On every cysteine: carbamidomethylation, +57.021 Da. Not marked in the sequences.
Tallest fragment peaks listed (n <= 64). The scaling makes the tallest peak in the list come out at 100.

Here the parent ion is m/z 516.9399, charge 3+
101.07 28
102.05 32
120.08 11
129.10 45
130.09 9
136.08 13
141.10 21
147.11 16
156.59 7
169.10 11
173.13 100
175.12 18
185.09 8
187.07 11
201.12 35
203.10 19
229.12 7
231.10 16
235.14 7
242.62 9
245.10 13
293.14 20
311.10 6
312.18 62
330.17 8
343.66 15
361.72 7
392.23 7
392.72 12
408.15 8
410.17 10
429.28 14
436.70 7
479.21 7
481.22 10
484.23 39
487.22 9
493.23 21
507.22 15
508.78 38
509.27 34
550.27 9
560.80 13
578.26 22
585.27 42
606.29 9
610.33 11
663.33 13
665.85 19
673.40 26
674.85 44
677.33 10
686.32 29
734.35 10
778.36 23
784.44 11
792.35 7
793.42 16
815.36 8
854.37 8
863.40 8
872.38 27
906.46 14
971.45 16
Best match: TVEVTLKN[+0.9840]EQGTTK, fairly high, 95%
Modified residues: deamidation on N8; Formula: C65H113N17O26; Calculated monoisotopic mass: 1547.8043 Da; Error: -4.1 ppm; Share of listed intensity explained: 35%; Bond coverage: 7 of 13
Ion assignments: 101.07 Q immonium | 102.05 E immonium | 129.10 y(1)-H2O | 130.09 y(1)-NH3 | 147.11 y(1) | 173.13 a(2) | 201.12 b(2) | 330.17 b(3) | 560.80 y(10) 2+ | 610.33 y(11) 2+ | 663.33 y(6) | 665.85 y(12)-H2O 2+ | 674.85 y(12) 2+ | 778.36 y(7) | 906.46 y(8)

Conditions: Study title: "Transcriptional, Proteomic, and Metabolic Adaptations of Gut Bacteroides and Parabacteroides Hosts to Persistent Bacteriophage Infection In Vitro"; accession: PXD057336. The protein sample was treated with trypsin for digestion. Spectra were acquired by HCD fragmentation; the instrument was Orbitrap Exploris 480.